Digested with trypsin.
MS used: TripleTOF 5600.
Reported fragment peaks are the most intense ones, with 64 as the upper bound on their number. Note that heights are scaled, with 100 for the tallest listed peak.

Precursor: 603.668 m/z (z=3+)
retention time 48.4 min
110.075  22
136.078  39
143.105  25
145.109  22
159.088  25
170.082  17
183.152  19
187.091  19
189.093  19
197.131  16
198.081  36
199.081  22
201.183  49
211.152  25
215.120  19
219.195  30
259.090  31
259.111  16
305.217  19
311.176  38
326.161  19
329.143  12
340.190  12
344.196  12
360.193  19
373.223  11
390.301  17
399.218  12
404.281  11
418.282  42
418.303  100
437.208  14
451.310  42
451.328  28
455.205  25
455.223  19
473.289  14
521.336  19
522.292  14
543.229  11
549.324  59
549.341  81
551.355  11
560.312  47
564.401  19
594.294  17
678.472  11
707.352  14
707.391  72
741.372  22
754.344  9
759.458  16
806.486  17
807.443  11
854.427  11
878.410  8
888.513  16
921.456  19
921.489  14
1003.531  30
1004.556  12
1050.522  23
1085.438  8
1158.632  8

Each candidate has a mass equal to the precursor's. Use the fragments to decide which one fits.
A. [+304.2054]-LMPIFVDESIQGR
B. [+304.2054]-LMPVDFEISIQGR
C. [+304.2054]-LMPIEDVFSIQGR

Candidate C: [+304.2054]-LMPIEDVFSIQGR. A count of matched b and y ions gives 6 for A, 5 for B and 10 for C.

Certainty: secure
Ions assigned: int. PIE 340.190, y_3+ 360.193, a_1+ 390.301, b_1+ 418.303, y_4+ 473.289, a_2+ 521.336, b_2+ 549.341, y_5+ 560.312, y_6+ 707.391, b_5+ 888.513, y_8+ 921.489, b_6+ 1003.531, y_9+ 1050.522